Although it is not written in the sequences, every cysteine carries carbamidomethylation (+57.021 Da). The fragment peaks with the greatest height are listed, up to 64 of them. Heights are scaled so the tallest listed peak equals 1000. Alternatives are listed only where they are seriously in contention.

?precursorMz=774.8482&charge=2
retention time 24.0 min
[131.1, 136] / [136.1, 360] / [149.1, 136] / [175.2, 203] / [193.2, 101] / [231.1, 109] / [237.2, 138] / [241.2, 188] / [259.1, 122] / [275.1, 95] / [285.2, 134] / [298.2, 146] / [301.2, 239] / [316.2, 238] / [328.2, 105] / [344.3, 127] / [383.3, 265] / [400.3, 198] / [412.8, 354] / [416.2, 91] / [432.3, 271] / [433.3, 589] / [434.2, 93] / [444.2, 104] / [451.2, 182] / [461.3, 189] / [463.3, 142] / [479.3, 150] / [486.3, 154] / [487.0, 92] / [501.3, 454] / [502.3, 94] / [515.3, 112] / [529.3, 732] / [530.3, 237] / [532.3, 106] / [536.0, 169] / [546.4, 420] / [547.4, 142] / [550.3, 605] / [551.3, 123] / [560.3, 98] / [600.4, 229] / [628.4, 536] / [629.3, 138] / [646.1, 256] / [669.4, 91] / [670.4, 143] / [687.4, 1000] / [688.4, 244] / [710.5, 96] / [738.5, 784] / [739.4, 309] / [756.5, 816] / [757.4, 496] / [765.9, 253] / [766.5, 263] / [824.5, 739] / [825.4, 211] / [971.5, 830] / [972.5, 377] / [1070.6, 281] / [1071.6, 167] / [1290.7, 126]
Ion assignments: y(6) at 687.4 | y(8) at 971.5 | y(7) at 824.5 | y(5) at 550.3 | y(8) iso1 at 972.5 | imm Y at 136.1 | y(7)++ at 412.8 | y(9) at 1070.6 | y(11)++ at 646.1 | prec-H2O++ at 765.9 | y(6) iso1 at 688.4 | b(3) at 316.2 | y(7) iso1 at 825.4 | y(1) at 175.2 | b(4)-H2O at 461.3 | b(2)-H2O at 241.2 | a(4) at 451.2 | y(9)++ at 536.0 | y(9) iso1 at 1071.6 | y(8)++ at 486.3 | b(4) at 479.3 | b(3)-H2O at 298.2 | y(6)-NH3 at 670.4 | y(4) at 463.3 | y(6)++ at 344.3 | y(11) at 1290.7 | y(5) iso1 at 551.3 | b(2) at 259.1 | a(2) at 231.1 | y(5)-H2O at 532.3 | b(5)-H2O at 560.3 | y(12)++ at 710.5 | y(6)-H2O at 669.4
Assignment: EEGYVFHHSNSSR - firm
Modified residues: none
Formula: C66H93N21O23
Mass error: +4.2 ppm
Bonds covered: 10 of 12
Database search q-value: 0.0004
Protein: Uncharacterized protein (Tb09.160.4750, Q38ET1)
Taxon: Trypanosoma brucei
Precursor neutral mass: 1547.682 Da

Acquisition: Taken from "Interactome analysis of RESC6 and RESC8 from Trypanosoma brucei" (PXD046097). Sampled organism(s): Trypanosoma brucei. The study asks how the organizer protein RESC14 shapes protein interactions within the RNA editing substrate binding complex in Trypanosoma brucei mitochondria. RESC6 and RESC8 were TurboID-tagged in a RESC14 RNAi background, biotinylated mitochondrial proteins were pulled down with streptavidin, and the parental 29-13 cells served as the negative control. Biotin labelling (100 µM, 20 min), mitochondrial isolation, streptavidin bead pulldown, SDS-aided on-bead precipitation and trypsin digestion; nano-LC on a 65 cm CSH C18 column, Orbitrap Fusion Lumos, DDA with HCD and ion trap MS2. Conditions of this sample: strain: procyclic form 29-13; material: mitochondrial extract; extract: streptavidin pulldown of biotinylated proteins; genotype: RESC8-TurboID, RESC14 RNAi. The digest was prepared with trypsin. Peptides were fragmented with HCD and the spectra were recorded on Orbitrap Fusion Lumos. The fragment scans are low resolution (about ±0.5 m/z).